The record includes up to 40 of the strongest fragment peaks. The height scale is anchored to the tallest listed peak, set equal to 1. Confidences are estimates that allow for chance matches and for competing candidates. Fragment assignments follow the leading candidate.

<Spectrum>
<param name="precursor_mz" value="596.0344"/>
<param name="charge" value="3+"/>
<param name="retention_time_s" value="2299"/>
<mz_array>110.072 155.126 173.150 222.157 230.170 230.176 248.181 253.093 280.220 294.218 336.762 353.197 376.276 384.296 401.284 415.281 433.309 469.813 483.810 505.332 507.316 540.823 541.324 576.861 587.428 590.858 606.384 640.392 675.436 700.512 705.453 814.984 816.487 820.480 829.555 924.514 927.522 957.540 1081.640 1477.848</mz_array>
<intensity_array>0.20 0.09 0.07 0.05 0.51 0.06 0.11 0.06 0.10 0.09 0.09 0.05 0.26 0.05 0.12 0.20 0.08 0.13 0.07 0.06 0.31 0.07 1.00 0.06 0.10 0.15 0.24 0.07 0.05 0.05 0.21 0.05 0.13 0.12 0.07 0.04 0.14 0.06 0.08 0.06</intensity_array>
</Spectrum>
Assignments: 376.28 y1 +K[TMT6plex], 507.32 y2 +M, 606.38 y3 +V, 705.45 y4 +V, 820.48 y5 +D, 957.54 y6 +H, 587.43 b1 +[TMT6plex]-K[TMT6plex], 294.22 b1 2+, 700.51 b2 +I, 829.56 b3 +E, 415.28 b3 2+, 483.81 b4 2+ +H, 1081.64 b5 +D, 541.32 b5 2+, 590.86 b6 2+ +V, 640.39 b7 2+ +V, 253.09 internal-HD, 110.07 H immonium, 230.17 tag ion
Candidates:
1. [TMT6plex]-K[TMT6plex]IEHDVVMK[TMT6plex] | very high
Theoretical neutral mass: 1785.0791 Da | Error: +1.3 ppm | Matched intensity: 70% | Backbone bonds with an ion: 8 of 8 | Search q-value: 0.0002 | Protein match: Leydig cell tumor 10 kDa protein homolog (C19orf53, Q9UNZ5) | Order not fixed by the main ion series: none

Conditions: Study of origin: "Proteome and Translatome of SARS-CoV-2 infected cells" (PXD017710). Sample species: Homo sapiens. Sample details: run type: fraction series; material: cells; fraction: 5. Digestion: trypsin. Note that the data were acquired on Q Exactive HF with HCD fragmentation.